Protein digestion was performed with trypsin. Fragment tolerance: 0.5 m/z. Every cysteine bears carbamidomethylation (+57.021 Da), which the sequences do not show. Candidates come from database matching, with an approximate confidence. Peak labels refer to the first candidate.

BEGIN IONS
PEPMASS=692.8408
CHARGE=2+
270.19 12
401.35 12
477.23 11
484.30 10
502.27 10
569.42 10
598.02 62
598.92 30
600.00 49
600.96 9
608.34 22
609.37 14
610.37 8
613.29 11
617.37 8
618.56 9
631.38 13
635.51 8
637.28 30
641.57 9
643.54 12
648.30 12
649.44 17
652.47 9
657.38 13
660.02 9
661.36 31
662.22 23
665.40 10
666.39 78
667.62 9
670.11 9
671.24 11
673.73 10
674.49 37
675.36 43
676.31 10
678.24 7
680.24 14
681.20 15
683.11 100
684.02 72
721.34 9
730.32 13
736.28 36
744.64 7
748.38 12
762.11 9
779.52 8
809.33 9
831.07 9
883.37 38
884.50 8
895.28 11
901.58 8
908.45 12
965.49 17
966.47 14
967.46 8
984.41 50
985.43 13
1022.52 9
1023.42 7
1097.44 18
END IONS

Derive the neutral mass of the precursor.
1383.667 Da, where the mass equals 2 times (m/z − 1.00728).

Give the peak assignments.
m/z 477.23: y4
m/z 637.28: y5
m/z 736.28: y6
m/z 883.37: y7
m/z 984.41: y8
m/z 1097.44: y9
m/z 401.35: b4
m/z 502.27: b5
m/z 748.38: b7
m/z 908.45: b8
m/z 1023.42: b9
m/z 270.19: b3-H2O
m/z 484.30: b5-H2O
m/z 631.38: b6-H2O
m/z 730.32: b7-H2O
m/z 649.44: y11++ or b6
m/z 884.50: y7 isotope
m/z 985.43: y8 isotope

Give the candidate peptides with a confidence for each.
STVITFVCDQSK
Conf.: firm
Runners-up: n/a

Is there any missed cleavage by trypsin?
Missed sites: 0.

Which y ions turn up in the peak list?
y4, y5, y6, y7, y8 and y9.

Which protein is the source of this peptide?
Cation-independent mannose-6-phosphate receptor (CGI_10023625, K1R1I2), residues 1305 to 1316.